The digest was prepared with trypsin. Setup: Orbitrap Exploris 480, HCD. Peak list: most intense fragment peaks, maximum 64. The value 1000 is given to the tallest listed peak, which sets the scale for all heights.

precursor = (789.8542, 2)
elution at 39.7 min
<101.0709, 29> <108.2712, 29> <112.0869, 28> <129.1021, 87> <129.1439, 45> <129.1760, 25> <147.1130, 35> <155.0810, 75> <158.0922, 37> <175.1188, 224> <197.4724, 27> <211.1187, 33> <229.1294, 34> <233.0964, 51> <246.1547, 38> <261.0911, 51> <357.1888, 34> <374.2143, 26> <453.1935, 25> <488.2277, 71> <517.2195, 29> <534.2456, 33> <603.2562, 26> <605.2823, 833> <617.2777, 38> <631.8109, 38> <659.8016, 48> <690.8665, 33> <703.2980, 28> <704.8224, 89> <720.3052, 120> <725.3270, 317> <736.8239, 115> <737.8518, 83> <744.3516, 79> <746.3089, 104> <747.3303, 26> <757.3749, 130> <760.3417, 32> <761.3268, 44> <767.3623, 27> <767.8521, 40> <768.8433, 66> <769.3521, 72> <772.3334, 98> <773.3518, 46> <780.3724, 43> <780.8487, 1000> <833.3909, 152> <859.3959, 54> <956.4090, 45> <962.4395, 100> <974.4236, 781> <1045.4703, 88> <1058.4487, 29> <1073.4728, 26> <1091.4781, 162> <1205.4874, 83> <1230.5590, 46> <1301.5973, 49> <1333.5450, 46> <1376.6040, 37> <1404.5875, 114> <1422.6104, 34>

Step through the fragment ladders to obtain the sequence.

The precursor, m/z 789.8542 with charge state 2+, has neutral mass 1577.694 Da.

Beginning at water plus a proton (19.018), read the y ions from the C-terminus:
y1 175.1188: +156.1010 = R
y2 246.1547: +71.0359 = A
y3 374.2143: +128.0596 = Q
y4 534.2456: +160.0313 = C(+57.02)
y5 605.2823: +71.0367 = A
y6 720.3052: +115.0229 = D
y7 833.3909: +113.0857 = L/I
y8 962.4395: +129.0486 = E
y9 1091.4781: +129.0386 = E
Last y ion to MH+: 487.22 = a stretch that the mass alone does not identify

In the b series, reading runs from the N-terminus and begins at a proton (1.007):
b2 261.0911: +260.0838 = a gap (could be E + M, in either order)
b4 488.2277: +227.1366 = a gap (could be A + R, or L/I + N, or Q + V, in either order)
b5 617.2777: +129.0500 = E
b6 746.3089: +129.0312 = E
b7 859.3959: +113.0870 = L/I
b8 974.4236: +115.0277 = D
b9 1045.4703: +71.0467 = A
b10 1205.4874: +160.0171 = C(+57.02)
b11 1333.5450: +128.0576 = Q
b12 1404.5875: +71.0425 = A
From the last b ion to the whole peptide (MH+ - H2O): 156.10 = R

From these steps alone: [260.0838][227.1366]EELDAC[Carbamidomethyl]QAR. Mass does not tell L from I, so L stands for either.

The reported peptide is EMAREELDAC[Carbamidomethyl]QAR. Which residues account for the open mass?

260.0838 Da is EM, whose residues add up to 260.083.
227.1366 Da is AR, whose residues add up to 227.138.
Whole peptide: calculated 1577.693 Da, measured 1577.694.

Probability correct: 0.99
Explained peaks: 101.0709 [imm(Q)], 112.0869 [imm(R-NH3)], 158.0922 [y1-NH3+], 175.1188 [y1+], 229.1294 [y2-NH3+], 233.0964 [a2+], 246.1547 [y2+], 261.0911 [b2+], 357.1888 [y3-NH3+], 374.2143 [y3+], 488.2277 [b4+], 517.2195 [y4-NH3+], 534.2456 [y4+], 603.2562 [b10++], 605.2823 [y5+], 617.2777 [b5+], 659.8016 [y11++], 720.3052 [y6+], 725.3270 [y12++], 746.3089 [b6+], 780.8487 [p-H2O++], 833.3909 [y7+], 859.3959 [b7+], 956.4090 [b8-H2O+], 962.4395 [y8+], 974.4236 [b8+], 1045.4703 [b9+], 1073.4728 [y9-H2O+], 1091.4781 [y9+], 1205.4874 [b10+], 1230.5590 [y10-NH3+], 1301.5973 [y11-NH3+], 1333.5450 [b11+], 1404.5875 [b12+]